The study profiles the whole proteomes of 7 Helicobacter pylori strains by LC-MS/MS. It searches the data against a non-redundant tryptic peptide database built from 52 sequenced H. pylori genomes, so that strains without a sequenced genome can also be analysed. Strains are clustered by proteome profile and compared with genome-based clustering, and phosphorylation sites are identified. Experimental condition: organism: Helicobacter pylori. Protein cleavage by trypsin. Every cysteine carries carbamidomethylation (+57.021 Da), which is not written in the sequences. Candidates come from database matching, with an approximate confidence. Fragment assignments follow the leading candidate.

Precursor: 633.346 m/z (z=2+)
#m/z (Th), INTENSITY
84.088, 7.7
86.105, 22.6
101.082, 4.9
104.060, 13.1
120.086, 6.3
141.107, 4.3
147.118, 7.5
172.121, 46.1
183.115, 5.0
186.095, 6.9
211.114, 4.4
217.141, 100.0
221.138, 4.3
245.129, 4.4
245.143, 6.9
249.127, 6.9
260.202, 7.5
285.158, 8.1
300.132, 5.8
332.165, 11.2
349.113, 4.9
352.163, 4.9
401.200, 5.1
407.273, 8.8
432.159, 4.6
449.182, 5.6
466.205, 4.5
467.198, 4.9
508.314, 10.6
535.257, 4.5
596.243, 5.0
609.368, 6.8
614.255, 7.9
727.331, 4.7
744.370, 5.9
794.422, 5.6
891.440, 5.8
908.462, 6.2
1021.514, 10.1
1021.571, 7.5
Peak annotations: [(147.118, "y1 +K"), (260.202, "y2 +I"), (407.273, "y3 +F"), (508.314, "y4 +T"), (609.368, "y5 +T"), (794.422, "y7 +GQ"), (908.462, "y8 +N"), (1021.571, "y9 +L"), (245.129, "b2 +MI"), (891.440, "y8-NH3"), (217.141, "a2"), (249.127, "internal-TF"), (285.158, "internal-LNG"), (300.132, "internal-NGQ")]
Sequences that fit:
* MILNGQTTFIK (firm)
Mods: none; Matched intensity: 47%; Backbone bonds with an ion: 8 of 10; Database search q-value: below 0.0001